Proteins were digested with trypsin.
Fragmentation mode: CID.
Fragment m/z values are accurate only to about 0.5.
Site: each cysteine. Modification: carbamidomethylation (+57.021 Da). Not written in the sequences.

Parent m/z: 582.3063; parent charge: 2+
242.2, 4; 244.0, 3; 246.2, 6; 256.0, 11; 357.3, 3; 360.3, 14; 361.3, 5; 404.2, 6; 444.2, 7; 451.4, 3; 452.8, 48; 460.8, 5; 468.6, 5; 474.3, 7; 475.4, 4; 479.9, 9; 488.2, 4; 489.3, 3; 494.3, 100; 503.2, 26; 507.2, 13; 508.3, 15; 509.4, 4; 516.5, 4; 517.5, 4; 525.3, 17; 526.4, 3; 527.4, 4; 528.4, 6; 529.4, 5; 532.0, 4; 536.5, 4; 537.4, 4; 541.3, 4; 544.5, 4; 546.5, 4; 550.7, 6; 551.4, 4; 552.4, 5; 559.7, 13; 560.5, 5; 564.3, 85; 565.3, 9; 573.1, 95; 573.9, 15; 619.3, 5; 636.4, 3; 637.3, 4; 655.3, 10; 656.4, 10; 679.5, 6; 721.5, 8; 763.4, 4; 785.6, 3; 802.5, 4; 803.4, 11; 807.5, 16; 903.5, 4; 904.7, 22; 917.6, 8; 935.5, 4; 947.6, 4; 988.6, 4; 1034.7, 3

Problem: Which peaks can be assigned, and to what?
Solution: 357.3 -> b4 | 452.8 -> y8^2 | 475.4 -> y4 | 494.3 -> y9-H2O^2 | 525.3 -> b6-NH3 | 526.4 -> b6-NH3 M+1 | 573.1 -> precursor-H2O^2 | 679.5 -> y6 | 785.6 -> b8-H2O | 803.4 -> b8 | 807.5 -> y7 | 904.7 -> y8 | 988.6 -> y9-NH3

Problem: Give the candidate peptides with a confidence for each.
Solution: {"ASTPQGFNTLK": "99%"}

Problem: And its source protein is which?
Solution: General stress protein 13 (yugI, P80870), residues 102 to 112.

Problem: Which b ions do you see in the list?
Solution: b4 and b8.

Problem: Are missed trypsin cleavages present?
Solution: No missed sites.

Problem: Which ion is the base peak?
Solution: Identity of m/z 494.3: y9-H2O^2 - the last 9 residues (TPQGFNTLK), charge 2+ after loss of water.